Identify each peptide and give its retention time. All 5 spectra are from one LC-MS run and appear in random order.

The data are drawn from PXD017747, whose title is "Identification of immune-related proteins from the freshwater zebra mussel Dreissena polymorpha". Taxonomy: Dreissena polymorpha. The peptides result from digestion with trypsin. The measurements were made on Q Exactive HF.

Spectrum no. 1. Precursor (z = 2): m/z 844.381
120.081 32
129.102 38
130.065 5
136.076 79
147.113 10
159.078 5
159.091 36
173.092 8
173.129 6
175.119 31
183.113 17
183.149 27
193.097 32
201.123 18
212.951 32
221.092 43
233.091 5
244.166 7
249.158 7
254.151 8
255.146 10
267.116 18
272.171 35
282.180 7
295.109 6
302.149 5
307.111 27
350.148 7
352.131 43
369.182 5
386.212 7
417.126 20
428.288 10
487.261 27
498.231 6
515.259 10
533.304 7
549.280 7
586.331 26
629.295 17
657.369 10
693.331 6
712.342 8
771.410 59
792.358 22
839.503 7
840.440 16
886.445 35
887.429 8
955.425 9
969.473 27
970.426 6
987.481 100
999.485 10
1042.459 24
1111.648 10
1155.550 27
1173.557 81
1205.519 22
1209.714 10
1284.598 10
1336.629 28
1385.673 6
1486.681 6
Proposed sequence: GYMYWTDNAVTNPR (confidence 0.99)
Fragment matches:
* 136.076 = imm(Y)
* 159.091 = imm(W)
* 173.129 = internal-VT-CO
* 175.119 = y1
* 183.113 = internal-VT-H2O
* 193.097 = a2
* 201.123 = internal-VT
* 221.092 = b2
* 255.146 = y2-NH3
* 267.116 = internal-YM-CO
* 272.171 = y2
* 295.109 = internal-YM
* 350.148 = internal-YW
* 352.131 = b3
* 369.182 = y3-NH3
* 386.212 = y3
* 487.261 = y4
* 586.331 = y5
* 657.369 = y6
* 771.410 = y7
* 886.445 = y8
* 969.473 = y9-H2O
* 987.481 = y9
* 1155.550 = y10-H2O
* 1173.557 = y10
* 1336.629 = y11
Retention time: 64.4 min

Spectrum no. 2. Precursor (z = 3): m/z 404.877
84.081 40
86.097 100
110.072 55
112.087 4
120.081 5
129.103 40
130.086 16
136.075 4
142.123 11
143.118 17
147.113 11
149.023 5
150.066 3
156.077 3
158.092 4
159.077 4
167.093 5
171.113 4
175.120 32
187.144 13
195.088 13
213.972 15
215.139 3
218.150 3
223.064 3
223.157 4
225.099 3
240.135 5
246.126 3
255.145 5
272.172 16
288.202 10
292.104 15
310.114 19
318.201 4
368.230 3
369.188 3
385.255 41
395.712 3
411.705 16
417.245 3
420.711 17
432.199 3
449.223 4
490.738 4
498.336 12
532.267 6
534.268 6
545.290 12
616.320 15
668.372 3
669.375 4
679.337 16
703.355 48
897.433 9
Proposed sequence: ITTGHSAC[Carbamidomethyl]LPR (confidence 0.99)
Fragment matches:
* 86.097 = imm(L/I)
* 110.072 = imm(H)
* 112.087 = imm(R-NH3)
* 158.092 = y1-NH3
* 159.077 = internal-TG
* 167.093 = internal-GH-CO
* 175.120 = y1
* 187.144 = a2
* 195.088 = internal-GH
* 215.139 = b2
* 225.099 = internal-HS
* 255.145 = y2-NH3
* 272.172 = y2
* 368.230 = y3-NH3
* 385.255 = y3
* 411.705 = y7-H2O(2+)
* 420.711 = y7(2+)
* 449.223 = y8(2+)
* 490.738 = y9-H2O(2+)
* 545.290 = y4
* 616.320 = y5
* 703.355 = y6
* 897.433 = y8
Retention time: 23.9 min

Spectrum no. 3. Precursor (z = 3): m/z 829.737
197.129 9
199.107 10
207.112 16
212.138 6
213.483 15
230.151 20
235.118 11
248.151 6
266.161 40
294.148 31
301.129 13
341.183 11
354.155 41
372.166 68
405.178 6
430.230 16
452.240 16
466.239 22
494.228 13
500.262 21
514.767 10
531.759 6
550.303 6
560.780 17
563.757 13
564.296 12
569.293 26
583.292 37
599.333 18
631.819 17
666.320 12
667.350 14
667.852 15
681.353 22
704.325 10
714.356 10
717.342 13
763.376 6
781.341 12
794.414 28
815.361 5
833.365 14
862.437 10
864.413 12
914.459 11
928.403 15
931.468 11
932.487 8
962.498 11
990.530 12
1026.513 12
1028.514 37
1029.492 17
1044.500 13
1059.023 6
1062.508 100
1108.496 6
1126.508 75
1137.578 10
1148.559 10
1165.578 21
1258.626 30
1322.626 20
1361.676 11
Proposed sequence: AYHKVDSINHPVPTFGTEAEM[Oxidation]K (confidence 0.99)
Fragment matches:
* 197.129 = internal-PV
* 199.107 = internal-PT
* 207.112 = a2
* 230.151 = y2-CH4SO
* 235.118 = internal-HP
* 266.161 = internal-HK
* 294.148 = y2
* 301.129 = internal-YH
* 354.155 = b3-H2O
* 372.166 = b3
* 405.178 = y3-H2O
* 430.230 = y4-CH4SO
* 494.228 = y4
* 500.262 = b4
* 514.767 = b9(2+)
* 531.759 = y10-CH4SO(2+)
* 563.757 = y10(2+)
* 583.292 = b10(2+)
* 599.333 = b5
* 631.819 = b11(2+)
* 681.353 = b12(2+)
* 714.356 = b6
* 717.342 = y7-CH4SO
* 781.341 = y7
* 864.413 = y8-CH4SO
* 914.459 = b8
* 928.403 = y8
* 1028.514 = b9
* 1062.508 = y10-CH4SO
* 1108.496 = y10-H2O
* 1126.508 = y10
* 1137.578 = a10
* 1148.559 = b10-NH3
* 1165.578 = b10
* 1258.626 = y12-CH4SO
* 1322.626 = y12
* 1361.676 = b12
Retention time: 37.4 min

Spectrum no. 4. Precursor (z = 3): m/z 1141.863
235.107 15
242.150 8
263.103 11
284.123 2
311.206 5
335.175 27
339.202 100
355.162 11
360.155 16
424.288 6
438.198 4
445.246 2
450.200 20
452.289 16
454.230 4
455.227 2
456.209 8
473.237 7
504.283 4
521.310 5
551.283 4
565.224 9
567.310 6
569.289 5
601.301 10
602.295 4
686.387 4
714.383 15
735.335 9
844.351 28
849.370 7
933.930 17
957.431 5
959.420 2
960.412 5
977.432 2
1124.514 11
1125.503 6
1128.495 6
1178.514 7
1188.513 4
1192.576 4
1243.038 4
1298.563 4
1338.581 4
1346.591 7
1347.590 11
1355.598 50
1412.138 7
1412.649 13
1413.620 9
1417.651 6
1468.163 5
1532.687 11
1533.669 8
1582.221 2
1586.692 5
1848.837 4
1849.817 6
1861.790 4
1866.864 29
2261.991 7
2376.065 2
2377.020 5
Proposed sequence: DFPLQLPQETLC[Carbamidomethyl]DPTC[Carbamidomethyl]REVFQNGLDDGMK (confidence 0.99)
Fragment matches:
* 235.107 = a2
* 242.150 = internal-LQ
* 263.103 = b2
* 335.175 = y3
* 339.202 = internal-PLQ
* 355.162 = internal-PQE
* 360.155 = b3
* 445.246 = a4
* 450.200 = y4
* 452.289 = internal-PLQL
* 455.227 = b4-H2O
* 456.209 = internal-PQET
* 473.237 = b4
* 565.224 = y5
* 569.289 = internal-PQETL
* 601.301 = b5
* 686.387 = a6
* 714.383 = b6
* 735.335 = y7
* 849.370 = y8
* 933.930 = y16(2+)
* 959.420 = y9-H2O
* 960.412 = y9-NH3
* 977.432 = y9
* 1124.514 = y10
* 1178.514 = y20(2+)
* 1243.038 = y21(2+)
* 1298.563 = y22-NH3(2+)
* 1346.591 = y23-H2O(2+)
* 1355.598 = y23(2+)
* 1412.138 = y24(2+)
* 1412.649 = y24(2+)+i
* 1532.687 = y26(2+)
* 1848.837 = y16-H2O
* 1849.817 = y16-NH3
* 1866.864 = y16
Retention time: 82.3 min

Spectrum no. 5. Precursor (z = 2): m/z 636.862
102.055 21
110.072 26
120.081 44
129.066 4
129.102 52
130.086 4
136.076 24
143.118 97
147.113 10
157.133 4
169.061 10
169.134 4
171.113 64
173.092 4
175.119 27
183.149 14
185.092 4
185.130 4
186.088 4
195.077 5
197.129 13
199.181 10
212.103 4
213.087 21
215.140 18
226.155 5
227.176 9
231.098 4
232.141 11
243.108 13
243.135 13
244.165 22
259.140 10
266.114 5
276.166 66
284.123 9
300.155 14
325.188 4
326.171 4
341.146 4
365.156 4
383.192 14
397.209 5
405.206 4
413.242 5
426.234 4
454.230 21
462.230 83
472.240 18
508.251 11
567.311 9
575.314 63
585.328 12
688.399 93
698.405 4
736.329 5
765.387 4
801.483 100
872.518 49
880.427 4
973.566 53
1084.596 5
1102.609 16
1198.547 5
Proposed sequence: GLETAILLGETR (confidence 0.99)
Fragment matches:
* 102.055 = imm(E)
* 143.118 = a2
* 157.133 = internal-AI-CO
* 171.113 = b2
* 173.092 = internal-TA
* 175.119 = y1
* 185.130 = internal-AI
* 199.181 = internal-IL-CO
* 213.087 = internal-ET-H2O
* 215.140 = internal-LE-CO
* 227.176 = internal-IL
* 231.098 = internal-ET
* 243.135 = internal-LE
* 259.140 = y2-NH3
* 276.166 = y2
* 300.155 = b3
* 383.192 = b4-H2O
* 405.206 = y3
* 413.242 = internal-LLGE
* 454.230 = b5-H2O
* 462.230 = y4
* 472.240 = b5
* 567.311 = b6-H2O
* 575.314 = y5
* 585.328 = b6
* 688.399 = y6
* 698.405 = b7
* 801.483 = y7
* 872.518 = y8
* 973.566 = y9
* 1084.596 = y10-H2O
* 1102.609 = y10
Retention time: 73.3 min